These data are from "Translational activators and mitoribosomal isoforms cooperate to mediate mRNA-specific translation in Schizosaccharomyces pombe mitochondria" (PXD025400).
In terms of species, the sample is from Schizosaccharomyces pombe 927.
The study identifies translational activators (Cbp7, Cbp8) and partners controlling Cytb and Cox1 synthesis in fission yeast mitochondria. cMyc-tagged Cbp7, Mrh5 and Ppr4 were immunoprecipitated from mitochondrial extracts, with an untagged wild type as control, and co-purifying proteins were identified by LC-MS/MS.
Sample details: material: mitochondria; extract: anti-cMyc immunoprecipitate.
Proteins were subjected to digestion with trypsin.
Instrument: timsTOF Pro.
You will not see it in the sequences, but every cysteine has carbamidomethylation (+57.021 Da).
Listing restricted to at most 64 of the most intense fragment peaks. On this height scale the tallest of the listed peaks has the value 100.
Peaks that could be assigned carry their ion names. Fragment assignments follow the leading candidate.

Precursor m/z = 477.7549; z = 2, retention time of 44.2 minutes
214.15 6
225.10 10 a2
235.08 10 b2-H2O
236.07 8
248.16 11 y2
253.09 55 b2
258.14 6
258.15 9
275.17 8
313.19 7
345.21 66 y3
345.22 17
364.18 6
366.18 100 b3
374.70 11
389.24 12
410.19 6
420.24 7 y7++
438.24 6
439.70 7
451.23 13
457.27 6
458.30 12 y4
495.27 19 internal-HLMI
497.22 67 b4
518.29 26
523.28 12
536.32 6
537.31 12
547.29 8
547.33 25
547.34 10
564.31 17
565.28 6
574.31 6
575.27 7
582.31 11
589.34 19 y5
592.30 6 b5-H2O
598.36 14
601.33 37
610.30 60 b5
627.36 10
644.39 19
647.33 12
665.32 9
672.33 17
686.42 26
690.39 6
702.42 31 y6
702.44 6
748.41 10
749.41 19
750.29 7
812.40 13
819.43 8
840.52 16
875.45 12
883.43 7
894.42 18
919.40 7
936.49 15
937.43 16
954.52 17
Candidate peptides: {"DHLMIPTK": 0.99}
Modifications: none | Theoretical neutral mass: 953.5004 Da | Error: -5.4 ppm | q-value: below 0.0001 | Source protein: SAM50-like protein SPAC17C9.06 (SPAC17C9.06, Q10478) | Position in protein: 276-283